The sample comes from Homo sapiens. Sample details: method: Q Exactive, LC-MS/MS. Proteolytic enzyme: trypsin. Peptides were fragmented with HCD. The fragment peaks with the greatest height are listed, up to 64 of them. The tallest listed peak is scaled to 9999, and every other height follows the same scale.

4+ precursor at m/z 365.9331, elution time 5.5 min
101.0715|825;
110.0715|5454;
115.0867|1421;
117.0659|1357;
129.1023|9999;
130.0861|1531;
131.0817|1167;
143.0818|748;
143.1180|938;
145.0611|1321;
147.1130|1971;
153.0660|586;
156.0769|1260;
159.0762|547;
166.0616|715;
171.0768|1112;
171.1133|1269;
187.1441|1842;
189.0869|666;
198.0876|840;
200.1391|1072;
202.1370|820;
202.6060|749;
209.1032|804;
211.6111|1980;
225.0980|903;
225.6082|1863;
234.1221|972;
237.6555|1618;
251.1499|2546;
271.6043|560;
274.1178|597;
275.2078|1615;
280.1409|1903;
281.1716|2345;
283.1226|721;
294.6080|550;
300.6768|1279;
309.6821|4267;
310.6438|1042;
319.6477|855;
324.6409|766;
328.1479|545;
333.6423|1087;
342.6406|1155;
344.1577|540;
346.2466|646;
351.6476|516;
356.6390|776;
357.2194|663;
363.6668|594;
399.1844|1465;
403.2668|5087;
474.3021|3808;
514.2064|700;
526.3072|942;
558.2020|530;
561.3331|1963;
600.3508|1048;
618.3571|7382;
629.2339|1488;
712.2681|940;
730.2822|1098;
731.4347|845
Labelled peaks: 110.0715: immonium H; 115.0867: a2; 117.0659: int. GS-CO; 129.1023: y1-H2O; 130.0861: y1-NH3; 131.0817: int. SA-CO; 143.0818: b2; 143.1180: int. LG-CO; 145.0611: int. GS; 147.1130: y1; 159.0762: int. SA; 171.1133: int. LG; 200.1391: int. AK; 202.1370: y4++; 209.1032: int. AH; 225.0980: int. HS; 237.6555: y5++; 275.2078: y2; 280.1409: b3; 281.1716: y6++; 300.6768: y7-H2O++; 309.6821: y7++; 346.2466: y3; 356.6390: b7-H2O++; 357.2194: y8-H2O++; 403.2668: y4; 474.3021: y5; 514.2064: b5; 561.3331: y6; 600.3508: y7-H2O; 618.3571: y7; 629.2339: b6; 712.2681: b7-H2O; 730.2822: b7; 731.4347: y8
Plausible peptides:
  AAHSM[+15.9949]DTLGSAGAKK, probability 99%
Formula: C59H101N19O22S; Calculated monoisotopic mass: 1459.7089 Da; Matched intensity: 71%; Organism: Homo sapiens